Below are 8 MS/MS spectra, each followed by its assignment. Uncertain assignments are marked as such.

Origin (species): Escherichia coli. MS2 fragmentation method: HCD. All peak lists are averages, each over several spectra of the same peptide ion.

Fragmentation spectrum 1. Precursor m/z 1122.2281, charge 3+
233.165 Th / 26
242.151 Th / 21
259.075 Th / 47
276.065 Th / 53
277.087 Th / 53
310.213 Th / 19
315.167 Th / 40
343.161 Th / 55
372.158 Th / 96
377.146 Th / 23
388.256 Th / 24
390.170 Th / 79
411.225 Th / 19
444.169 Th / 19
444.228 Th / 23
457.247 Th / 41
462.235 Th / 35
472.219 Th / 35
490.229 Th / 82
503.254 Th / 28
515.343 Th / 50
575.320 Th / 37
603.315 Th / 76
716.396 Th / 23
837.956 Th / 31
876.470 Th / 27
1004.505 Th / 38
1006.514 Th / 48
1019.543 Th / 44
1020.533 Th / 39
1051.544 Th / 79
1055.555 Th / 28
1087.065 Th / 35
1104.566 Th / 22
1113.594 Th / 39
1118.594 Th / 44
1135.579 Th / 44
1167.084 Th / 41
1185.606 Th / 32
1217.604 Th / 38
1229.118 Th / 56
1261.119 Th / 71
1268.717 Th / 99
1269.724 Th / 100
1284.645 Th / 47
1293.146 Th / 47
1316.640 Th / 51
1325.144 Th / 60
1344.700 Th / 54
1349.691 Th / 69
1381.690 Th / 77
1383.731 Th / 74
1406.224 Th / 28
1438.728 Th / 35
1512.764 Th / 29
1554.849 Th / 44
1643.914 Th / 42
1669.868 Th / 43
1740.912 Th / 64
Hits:
#1 GGDIFIIQSTC[Carbamidomethyl]APTNDNLMELVVM[Oxidation]VDALRR (65%)
#2 GGDIFIIQSTC[Carbamidomethyl]APTNDNLM[Oxidation]ELVVMVDALRR (20%)
Ion assignments, taking the likeliest candidate:
233.165 Th / 26 [?]
242.151 Th / 21 [?]
259.075 Th / 47 [?]
276.065 Th / 53 [?]
277.087 Th / 53 [?]
310.213 Th / 19 [?]
315.167 Th / 40 [a4]
343.161 Th / 55 [b4]
372.158 Th / 96 [?]
377.146 Th / 23 [?]
388.256 Th / 24 [?]
390.170 Th / 79 [?]
411.225 Th / 19 [?]
444.169 Th / 19 [?]
444.228 Th / 23 [?]
457.247 Th / 41 [?]
462.235 Th / 35 [a5]
472.219 Th / 35 [b5-H2O]
490.229 Th / 82 [b5]
503.254 Th / 28 [?]
515.343 Th / 50 [y4]
575.320 Th / 37 [a6]
603.315 Th / 76 [b6]
716.396 Th / 23 [b7]
837.956 Th / 31 [y14++]
876.470 Th / 27 [y7]
1004.505 Th / 38 [?]
1006.514 Th / 48 [?]
1019.543 Th / 44 [y18-CH4SO++]
1020.533 Th / 39 [?]
1051.544 Th / 79 [y18++]
1055.555 Th / 28 [?]
1087.065 Th / 35 [y19++]
1104.566 Th / 22 [?]
1113.594 Th / 39 [?]
1118.594 Th / 44 [?]
1135.579 Th / 44 [?]
1167.084 Th / 41 [y20++]
1185.606 Th / 32 [y21-CH4SO++]
1217.604 Th / 38 [y21++]
1229.118 Th / 56 [y22-CH4SO++]
1261.119 Th / 71 [y22++]
1268.717 Th / 99 [?]
1269.724 Th / 100 [?]
1284.645 Th / 47 [?]
1293.146 Th / 47 [y23-CH4SO++]
1316.640 Th / 51 [y23-NH3++]
1325.144 Th / 60 [y23++]
1344.700 Th / 54 [?]
1349.691 Th / 69 [y24-CH4SO++]
1381.690 Th / 77 [y24++]
1383.731 Th / 74 [?]
1406.224 Th / 28 [?]
1438.728 Th / 35 [?]
1512.764 Th / 29 [?]
1554.849 Th / 44 [?]
1643.914 Th / 42 [?]
1669.868 Th / 43 [?]
1740.912 Th / 64 [?]

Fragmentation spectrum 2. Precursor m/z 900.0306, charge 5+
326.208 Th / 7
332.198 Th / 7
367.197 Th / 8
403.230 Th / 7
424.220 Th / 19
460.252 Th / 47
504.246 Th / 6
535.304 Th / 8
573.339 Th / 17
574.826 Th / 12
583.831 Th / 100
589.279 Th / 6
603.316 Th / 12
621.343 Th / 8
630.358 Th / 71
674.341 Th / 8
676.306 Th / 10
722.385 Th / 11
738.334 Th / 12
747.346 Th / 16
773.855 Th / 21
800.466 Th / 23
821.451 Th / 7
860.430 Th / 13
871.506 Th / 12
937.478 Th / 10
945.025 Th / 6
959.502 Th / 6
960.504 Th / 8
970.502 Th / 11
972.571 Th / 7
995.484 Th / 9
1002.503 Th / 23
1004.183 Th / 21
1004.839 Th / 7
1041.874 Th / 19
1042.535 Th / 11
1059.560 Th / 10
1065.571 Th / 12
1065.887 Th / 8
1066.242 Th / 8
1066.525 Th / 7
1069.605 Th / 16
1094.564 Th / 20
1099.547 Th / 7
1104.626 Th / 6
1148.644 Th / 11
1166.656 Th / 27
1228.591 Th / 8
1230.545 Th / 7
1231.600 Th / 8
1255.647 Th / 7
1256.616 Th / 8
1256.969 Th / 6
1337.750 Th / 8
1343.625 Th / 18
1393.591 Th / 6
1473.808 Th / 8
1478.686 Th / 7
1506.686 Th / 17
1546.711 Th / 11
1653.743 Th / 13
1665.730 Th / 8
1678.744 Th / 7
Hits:
#1 FLDQVAAKDAGDDEAMFYDEDYVTALEHGLPPTAGLGIGIDR (90%)
Ion assignments:
326.208 Th / 7 [?]
332.198 Th / 7 [?]
367.197 Th / 8 [int. PPTA]
403.230 Th / 7 [y3]
424.220 Th / 19 [int. PPTAG]
460.252 Th / 47 [y4]
504.246 Th / 6 [b4]
535.304 Th / 8 [y11++]
573.339 Th / 17 [y5]
574.826 Th / 12 [y12-H2O++]
583.831 Th / 100 [y12++]
589.279 Th / 6 [?]
603.316 Th / 12 [b5]
621.343 Th / 8 [?]
630.358 Th / 71 [y6]
674.341 Th / 8 [b6]
676.306 Th / 10 [?]
722.385 Th / 11 [?]
738.334 Th / 12 [b14++]
747.346 Th / 16 [?]
773.855 Th / 21 [b15++]
800.466 Th / 23 [y8]
821.451 Th / 7 [?]
860.430 Th / 13 [?]
871.506 Th / 12 [y9]
937.478 Th / 10 [?]
945.025 Th / 6 [?]
959.502 Th / 6 [?]
960.504 Th / 8 [?]
970.502 Th / 11 [b9-H2O]
972.571 Th / 7 [?]
995.484 Th / 9 [?]
1002.503 Th / 23 [?]
1004.183 Th / 21 [?]
1004.839 Th / 7 [?]
1041.874 Th / 19 [?]
1042.535 Th / 11 [b10-NH3]
1059.560 Th / 10 [b10]
1065.571 Th / 12 [?]
1065.887 Th / 8 [?]
1066.242 Th / 8 [?]
1066.525 Th / 7 [?]
1069.605 Th / 16 [y11]
1094.564 Th / 20 [?]
1099.547 Th / 7 [b11-NH3]
1104.626 Th / 6 [?]
1148.644 Th / 11 [y12-H2O]
1166.656 Th / 27 [y12]
1228.591 Th / 8 [?]
1230.545 Th / 7 [?]
1231.600 Th / 8 [b12]
1255.647 Th / 7 [?]
1256.616 Th / 8 [?]
1256.969 Th / 6 [?]
1337.750 Th / 8 [?]
1343.625 Th / 18 [?]
1393.591 Th / 6 [?]
1473.808 Th / 8 [y15]
1478.686 Th / 7 [?]
1506.686 Th / 17 [?]
1546.711 Th / 11 [b15]
1653.743 Th / 13 [?]
1665.730 Th / 8 [b30++]
1678.744 Th / 7 [?]

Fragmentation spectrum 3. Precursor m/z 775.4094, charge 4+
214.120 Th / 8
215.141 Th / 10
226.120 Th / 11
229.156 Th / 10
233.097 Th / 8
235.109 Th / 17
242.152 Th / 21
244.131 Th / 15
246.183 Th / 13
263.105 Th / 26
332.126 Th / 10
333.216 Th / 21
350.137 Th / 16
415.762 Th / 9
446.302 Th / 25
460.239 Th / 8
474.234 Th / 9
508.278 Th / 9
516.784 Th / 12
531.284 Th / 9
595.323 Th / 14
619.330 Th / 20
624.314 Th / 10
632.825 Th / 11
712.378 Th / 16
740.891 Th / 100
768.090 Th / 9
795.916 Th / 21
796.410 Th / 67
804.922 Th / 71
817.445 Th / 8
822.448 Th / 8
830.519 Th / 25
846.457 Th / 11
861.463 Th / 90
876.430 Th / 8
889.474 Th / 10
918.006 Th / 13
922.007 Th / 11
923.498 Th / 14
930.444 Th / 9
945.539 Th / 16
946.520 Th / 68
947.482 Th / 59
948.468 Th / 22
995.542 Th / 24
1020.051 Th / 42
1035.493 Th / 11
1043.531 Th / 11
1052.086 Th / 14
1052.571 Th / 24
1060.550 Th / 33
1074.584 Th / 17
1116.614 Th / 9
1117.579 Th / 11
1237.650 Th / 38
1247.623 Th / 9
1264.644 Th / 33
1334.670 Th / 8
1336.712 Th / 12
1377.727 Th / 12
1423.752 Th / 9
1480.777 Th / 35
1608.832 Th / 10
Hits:
#1 FDSLGNKNALFGIIQGSVYEDLRDISVK (99%)
Ion assignments:
214.120 Th / 8 [?]
215.141 Th / 10 [y4-NH3++]
226.120 Th / 11 [int. GSV-H2O]
229.156 Th / 10 [y2-NH3]
233.097 Th / 8 [?]
235.109 Th / 17 [a2]
242.152 Th / 21 [int. IQ]
244.131 Th / 15 [int. GSV]
246.183 Th / 13 [y2]
263.105 Th / 26 [b2]
332.126 Th / 10 [b3-H2O]
333.216 Th / 21 [y3]
350.137 Th / 16 [b3]
415.762 Th / 9 [y7++]
446.302 Th / 25 [y4]
460.239 Th / 8 [?]
474.234 Th / 9 [b9++]
508.278 Th / 9 [?]
516.784 Th / 12 [?]
531.284 Th / 9 [?]
595.323 Th / 14 [?]
619.330 Th / 20 [y10++]
624.314 Th / 10 [b12-NH3++]
632.825 Th / 11 [b12++]
712.378 Th / 16 [y12++]
740.891 Th / 100 [y13++]
768.090 Th / 9 [?]
795.916 Th / 21 [y14-H2O++]
796.410 Th / 67 [y14-NH3++]
804.922 Th / 71 [y14++]
817.445 Th / 8 [?]
822.448 Th / 8 [?]
830.519 Th / 25 [y7]
846.457 Th / 11 [?]
861.463 Th / 90 [y15++]
876.430 Th / 8 [b8]
889.474 Th / 10 [?]
918.006 Th / 13 [y16++]
922.007 Th / 11 [?]
923.498 Th / 14 [?]
930.444 Th / 9 [b9-NH3]
945.539 Th / 16 [y8]
946.520 Th / 68 [y17++]
947.482 Th / 59 [?]
948.468 Th / 22 [?]
995.542 Th / 24 [?]
1020.051 Th / 42 [y18++]
1035.493 Th / 11 [?]
1043.531 Th / 11 [b10-NH3]
1052.086 Th / 14 [?]
1052.571 Th / 24 [?]
1060.550 Th / 33 [b10]
1074.584 Th / 17 [y9]
1116.614 Th / 9 [?]
1117.579 Th / 11 [?]
1237.650 Th / 38 [y10]
1247.623 Th / 9 [b12-NH3]
1264.644 Th / 33 [b12]
1334.670 Th / 8 [?]
1336.712 Th / 12 [y11]
1377.727 Th / 12 [b13]
1423.752 Th / 9 [y12]
1480.777 Th / 35 [y13]
1608.832 Th / 10 [y14]

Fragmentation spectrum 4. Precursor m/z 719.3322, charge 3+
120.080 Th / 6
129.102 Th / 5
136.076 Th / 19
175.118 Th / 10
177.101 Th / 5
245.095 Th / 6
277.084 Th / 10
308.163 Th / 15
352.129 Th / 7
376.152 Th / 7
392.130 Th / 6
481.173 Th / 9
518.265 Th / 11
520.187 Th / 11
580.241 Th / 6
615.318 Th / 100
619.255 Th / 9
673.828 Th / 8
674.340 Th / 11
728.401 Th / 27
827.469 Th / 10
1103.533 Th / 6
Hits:
#1 GFM[Oxidation]EVETPM[Oxidation]M[Oxidation]QVIPGGASAR (90%)
Ion assignments:
120.080 Th / 6 [imm F]
129.102 Th / 5 [?]
136.076 Th / 19 [?]
175.118 Th / 10 [y1]
177.101 Th / 5 [a2]
245.095 Th / 6 [int. PM[Oxidation]]
277.084 Th / 10 [int. M[Oxidation]E]
308.163 Th / 15 [y7++]
352.129 Th / 7 [b3]
376.152 Th / 7 [int. M[Oxidation]EV]
392.130 Th / 6 [int. PM[Oxidation]M[Oxidation]]
481.173 Th / 9 [b4]
518.265 Th / 11 [y6]
520.187 Th / 11 [int. PM[Oxidation]M[Oxidation]Q]
580.241 Th / 6 [b5]
615.318 Th / 100 [y7]
619.255 Th / 9 [int. PM[Oxidation]M[Oxidation]QV]
673.828 Th / 8 [y13++]
674.340 Th / 11 [y13++ iso1]
728.401 Th / 27 [y8]
827.469 Th / 10 [y9]
1103.533 Th / 6 [?]

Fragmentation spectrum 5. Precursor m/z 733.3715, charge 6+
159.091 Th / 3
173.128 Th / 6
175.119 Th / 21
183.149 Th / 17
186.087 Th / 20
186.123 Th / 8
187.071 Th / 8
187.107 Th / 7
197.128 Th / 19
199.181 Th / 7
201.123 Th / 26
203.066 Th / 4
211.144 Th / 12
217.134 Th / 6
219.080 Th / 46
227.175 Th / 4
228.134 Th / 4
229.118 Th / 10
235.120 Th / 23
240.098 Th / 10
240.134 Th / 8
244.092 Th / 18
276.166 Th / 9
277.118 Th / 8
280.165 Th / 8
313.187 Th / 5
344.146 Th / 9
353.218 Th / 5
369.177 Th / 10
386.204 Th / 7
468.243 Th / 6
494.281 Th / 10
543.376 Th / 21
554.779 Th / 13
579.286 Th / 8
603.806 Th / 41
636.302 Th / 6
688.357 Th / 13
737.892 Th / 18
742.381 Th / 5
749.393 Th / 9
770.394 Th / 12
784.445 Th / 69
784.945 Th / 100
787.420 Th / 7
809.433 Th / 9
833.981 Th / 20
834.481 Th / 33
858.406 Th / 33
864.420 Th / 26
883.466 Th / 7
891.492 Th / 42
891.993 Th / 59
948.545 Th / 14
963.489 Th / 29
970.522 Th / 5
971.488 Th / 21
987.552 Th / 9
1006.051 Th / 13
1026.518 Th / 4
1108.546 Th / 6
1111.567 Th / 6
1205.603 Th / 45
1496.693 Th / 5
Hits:
#1 GEIHAAGLDVFEQEPLSVDSPLLSMAN[Deamidated]VVAVPHIGSATHETR (90%)
Ion assignments:
159.091 Th / 3 [?]
173.128 Th / 6 [?]
175.119 Th / 21 [y1]
183.149 Th / 17 [?]
186.087 Th / 20 [?]
186.123 Th / 8 [?]
187.071 Th / 8 [b2]
187.107 Th / 7 [?]
197.128 Th / 19 [?]
199.181 Th / 7 [?]
201.123 Th / 26 [?]
203.066 Th / 4 [?]
211.144 Th / 12 [?]
217.134 Th / 6 [?]
219.080 Th / 46 [?]
227.175 Th / 4 [?]
228.134 Th / 4 [?]
229.118 Th / 10 [?]
235.120 Th / 23 [?]
240.098 Th / 10 [?]
240.134 Th / 8 [?]
244.092 Th / 18 [?]
276.166 Th / 9 [y2]
277.118 Th / 8 [?]
280.165 Th / 8 [?]
313.187 Th / 5 [int. AAGL]
344.146 Th / 9 [?]
353.218 Th / 5 [?]
369.177 Th / 10 [?]
386.204 Th / 7 [?]
468.243 Th / 6 [int. QEPL]
494.281 Th / 10 [?]
543.376 Th / 21 [?]
554.779 Th / 13 [y10++]
579.286 Th / 8 [b6]
603.806 Th / 41 [?]
636.302 Th / 6 [?]
688.357 Th / 13 [y13++]
737.892 Th / 18 [y14++]
742.381 Th / 5 [?]
749.393 Th / 9 [b8]
770.394 Th / 12 [?]
784.445 Th / 69 [?]
784.945 Th / 100 [?]
787.420 Th / 7 [y15++]
809.433 Th / 9 [?]
833.981 Th / 20 [?]
834.481 Th / 33 [?]
858.406 Th / 33 [y8]
864.420 Th / 26 [b9]
883.466 Th / 7 [?]
891.492 Th / 42 [?]
891.993 Th / 59 [?]
948.545 Th / 14 [?]
963.489 Th / 29 [b10]
970.522 Th / 5 [?]
971.488 Th / 21 [y9]
987.552 Th / 9 [?]
1006.051 Th / 13 [?]
1026.518 Th / 4 [?]
1108.546 Th / 6 [y10]
1111.567 Th / 6 [?]
1205.603 Th / 45 [y11]
1496.693 Th / 5 [b14]

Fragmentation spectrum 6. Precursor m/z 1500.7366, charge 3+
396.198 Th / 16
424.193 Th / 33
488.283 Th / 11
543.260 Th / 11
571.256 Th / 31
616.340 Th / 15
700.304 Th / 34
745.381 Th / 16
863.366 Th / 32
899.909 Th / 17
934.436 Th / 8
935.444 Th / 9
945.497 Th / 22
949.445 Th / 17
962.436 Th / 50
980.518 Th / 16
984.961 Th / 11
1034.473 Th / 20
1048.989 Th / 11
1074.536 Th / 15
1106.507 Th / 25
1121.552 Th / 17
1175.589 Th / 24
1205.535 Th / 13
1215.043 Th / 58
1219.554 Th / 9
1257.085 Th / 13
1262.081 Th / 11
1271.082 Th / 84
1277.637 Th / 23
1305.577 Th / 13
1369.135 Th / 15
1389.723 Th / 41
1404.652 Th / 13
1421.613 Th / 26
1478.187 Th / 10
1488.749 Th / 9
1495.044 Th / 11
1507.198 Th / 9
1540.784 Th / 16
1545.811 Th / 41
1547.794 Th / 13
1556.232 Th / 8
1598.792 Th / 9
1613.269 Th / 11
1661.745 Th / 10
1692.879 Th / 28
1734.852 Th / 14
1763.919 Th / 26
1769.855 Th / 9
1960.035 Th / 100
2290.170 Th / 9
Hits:
#1 GGTAHFEYVAGGASN[Deamidated]GLAHVAQDSEIPVAFGVLTTESIEQAIER (99%)
Ion assignments:
396.198 Th / 16 [a5]
424.193 Th / 33 [b5]
488.283 Th / 11 [y4]
543.260 Th / 11 [a6]
571.256 Th / 31 [b6]
616.340 Th / 15 [y5]
700.304 Th / 34 [b7]
745.381 Th / 16 [y6]
863.366 Th / 32 [b8]
899.909 Th / 17 [b19++]
934.436 Th / 8 [a9]
935.444 Th / 9 [a9 iso1]
945.497 Th / 22 [y8]
949.445 Th / 17 [b20++]
962.436 Th / 50 [b9]
980.518 Th / 16 [y18++]
984.961 Th / 11 [b21++]
1034.473 Th / 20 [?]
1048.989 Th / 11 [b22++]
1074.536 Th / 15 [y9]
1106.507 Th / 25 [b23++]
1121.552 Th / 17 [?]
1175.589 Th / 24 [y10]
1205.535 Th / 13 [b25-H2O++]
1215.043 Th / 58 [?]
1219.554 Th / 9 [?]
1257.085 Th / 13 [?]
1262.081 Th / 11 [b26-H2O++]
1271.082 Th / 84 [b26++]
1277.637 Th / 23 [?]
1305.577 Th / 13 [b14]
1369.135 Th / 15 [b28++]
1389.723 Th / 41 [y12]
1404.652 Th / 13 [b29++]
1421.613 Th / 26 [?]
1478.187 Th / 10 [b30++]
1488.749 Th / 9 [?]
1495.044 Th / 11 [prec-NH3+++]
1507.198 Th / 9 [?]
1540.784 Th / 16 [y29++]
1545.811 Th / 41 [y14]
1547.794 Th / 13 [?]
1556.232 Th / 8 [b32++]
1598.792 Th / 9 [?]
1613.269 Th / 11 [?]
1661.745 Th / 10 [b18]
1692.879 Th / 28 [y15]
1734.852 Th / 14 [?]
1763.919 Th / 26 [y16]
1769.855 Th / 9 [y35++]
1960.035 Th / 100 [y18]
2290.170 Th / 9 [?]

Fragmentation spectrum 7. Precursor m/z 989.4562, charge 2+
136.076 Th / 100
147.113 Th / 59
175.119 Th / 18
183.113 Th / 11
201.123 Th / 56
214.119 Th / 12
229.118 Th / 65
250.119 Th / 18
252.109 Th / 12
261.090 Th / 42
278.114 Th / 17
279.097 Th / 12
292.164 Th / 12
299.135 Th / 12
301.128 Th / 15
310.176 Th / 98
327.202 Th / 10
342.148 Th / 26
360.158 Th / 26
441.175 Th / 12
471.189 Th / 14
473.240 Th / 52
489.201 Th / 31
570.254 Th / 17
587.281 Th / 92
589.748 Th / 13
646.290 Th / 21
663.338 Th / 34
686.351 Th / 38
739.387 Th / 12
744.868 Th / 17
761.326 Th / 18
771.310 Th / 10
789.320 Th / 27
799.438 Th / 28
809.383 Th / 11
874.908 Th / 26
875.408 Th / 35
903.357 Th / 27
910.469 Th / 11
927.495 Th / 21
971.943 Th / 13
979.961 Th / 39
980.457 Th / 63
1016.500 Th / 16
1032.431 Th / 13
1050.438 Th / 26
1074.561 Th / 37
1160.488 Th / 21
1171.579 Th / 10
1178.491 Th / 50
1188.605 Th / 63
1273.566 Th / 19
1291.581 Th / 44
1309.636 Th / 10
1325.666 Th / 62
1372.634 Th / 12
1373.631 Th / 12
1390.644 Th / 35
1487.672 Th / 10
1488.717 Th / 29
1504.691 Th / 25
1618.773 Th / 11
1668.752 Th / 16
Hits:
#1 EVMEYHN[Deamidated]FQLVNYYK (95%)
#2 EVMEYHNFQLVN[Deamidated]YYK (5%)
Ion assignments, taking the likeliest candidate:
136.076 Th / 100 [imm Y]
147.113 Th / 59 [y1]
175.119 Th / 18 [?]
183.113 Th / 11 [?]
201.123 Th / 56 [a2]
214.119 Th / 12 [int. VN]
229.118 Th / 65 [b2]
250.119 Th / 18 [int. NY-CO]
252.109 Th / 12 [?]
261.090 Th / 42 [int. ME]
278.114 Th / 17 [int. NY]
279.097 Th / 12 [?]
292.164 Th / 12 [y2-H2O]
299.135 Th / 12 [?]
301.128 Th / 15 [int. YH]
310.176 Th / 98 [y2]
327.202 Th / 10 [int. LVN]
342.148 Th / 26 [b3-H2O]
360.158 Th / 26 [b3]
441.175 Th / 12 [int. NYY]
471.189 Th / 14 [b4-H2O]
473.240 Th / 52 [y3]
489.201 Th / 31 [b4]
570.254 Th / 17 [y4-NH3]
587.281 Th / 92 [y4]
589.748 Th / 13 [?]
646.290 Th / 21 [?]
663.338 Th / 34 [?]
686.351 Th / 38 [y5]
739.387 Th / 12 [?]
744.868 Th / 17 [?]
761.326 Th / 18 [a6]
771.310 Th / 10 [b6-H2O]
789.320 Th / 27 [b6]
799.438 Th / 28 [y6]
809.383 Th / 11 [?]
874.908 Th / 26 [?]
875.408 Th / 35 [y13++]
903.357 Th / 27 [?]
910.469 Th / 11 [y7-NH3]
927.495 Th / 21 [y7]
971.943 Th / 13 [?]
979.961 Th / 39 [?]
980.457 Th / 63 [prec-H2O++]
1016.500 Th / 16 [?]
1032.431 Th / 13 [?]
1050.438 Th / 26 [?]
1074.561 Th / 37 [y8]
1160.488 Th / 21 [?]
1171.579 Th / 10 [?]
1178.491 Th / 50 [?]
1188.605 Th / 63 [?]
1273.566 Th / 19 [?]
1291.581 Th / 44 [?]
1309.636 Th / 10 [?]
1325.666 Th / 62 [?]
1372.634 Th / 12 [?]
1373.631 Th / 12 [b11-H2O]
1390.644 Th / 35 [?]
1487.672 Th / 10 [b12-H2O]
1488.717 Th / 29 [?]
1504.691 Th / 25 [?]
1618.773 Th / 11 [?]
1668.752 Th / 16 [b13]

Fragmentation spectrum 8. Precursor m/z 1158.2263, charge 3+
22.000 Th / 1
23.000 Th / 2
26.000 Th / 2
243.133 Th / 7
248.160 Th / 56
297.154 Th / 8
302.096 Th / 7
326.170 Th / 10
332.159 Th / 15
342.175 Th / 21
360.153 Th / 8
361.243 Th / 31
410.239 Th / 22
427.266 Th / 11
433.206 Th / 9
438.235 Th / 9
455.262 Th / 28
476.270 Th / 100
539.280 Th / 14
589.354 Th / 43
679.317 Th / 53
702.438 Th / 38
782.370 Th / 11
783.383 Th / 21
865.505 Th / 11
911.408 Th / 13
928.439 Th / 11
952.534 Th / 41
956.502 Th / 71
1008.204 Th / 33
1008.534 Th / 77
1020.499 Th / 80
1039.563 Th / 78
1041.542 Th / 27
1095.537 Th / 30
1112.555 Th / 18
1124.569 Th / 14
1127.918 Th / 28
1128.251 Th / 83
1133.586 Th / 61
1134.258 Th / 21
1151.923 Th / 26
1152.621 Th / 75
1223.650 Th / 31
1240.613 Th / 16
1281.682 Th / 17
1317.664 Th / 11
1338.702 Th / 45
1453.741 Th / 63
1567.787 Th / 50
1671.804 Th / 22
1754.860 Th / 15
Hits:
#1 GGLNLTNEELAQTFTEWN[Deamidated]N[Deamidated]GELSSYLIDITK (98%)
Ion assignments:
22.000 Th / 1 [?]
23.000 Th / 2 [?]
26.000 Th / 2 [?]
243.133 Th / 7 [int. EL]
248.160 Th / 56 [y2]
297.154 Th / 8 [?]
302.096 Th / 7 [int. N[Deamidated]GE]
326.170 Th / 10 [?]
332.159 Th / 15 [?]
342.175 Th / 21 [b4]
360.153 Th / 8 [?]
361.243 Th / 31 [y3]
410.239 Th / 22 [?]
427.266 Th / 11 [a5]
433.206 Th / 9 [?]
438.235 Th / 9 [b5-NH3]
455.262 Th / 28 [b5]
476.270 Th / 100 [y4]
539.280 Th / 14 [b6-NH3]
589.354 Th / 43 [y5]
679.317 Th / 53 [?]
702.438 Th / 38 [y6]
782.370 Th / 11 [b8-NH3]
783.383 Th / 21 [?]
865.505 Th / 11 [y7]
911.408 Th / 13 [b9-NH3]
928.439 Th / 11 [b9]
952.534 Th / 41 [y8]
956.502 Th / 71 [?]
1008.204 Th / 33 [?]
1008.534 Th / 77 [?]
1020.499 Th / 80 [?]
1039.563 Th / 78 [y9]
1041.542 Th / 27 [?]
1095.537 Th / 30 [b11-NH3]
1112.555 Th / 18 [b11]
1124.569 Th / 14 [?]
1127.918 Th / 28 [?]
1128.251 Th / 83 [?]
1133.586 Th / 61 [?]
1134.258 Th / 21 [?]
1151.923 Th / 26 [?]
1152.621 Th / 75 [?]
1223.650 Th / 31 [?]
1240.613 Th / 16 [b12]
1281.682 Th / 17 [y11]
1317.664 Th / 11 [?]
1338.702 Th / 45 [y12]
1453.741 Th / 63 [y13]
1567.787 Th / 50 [?]
1671.804 Th / 22 [?]
1754.860 Th / 15 [y15]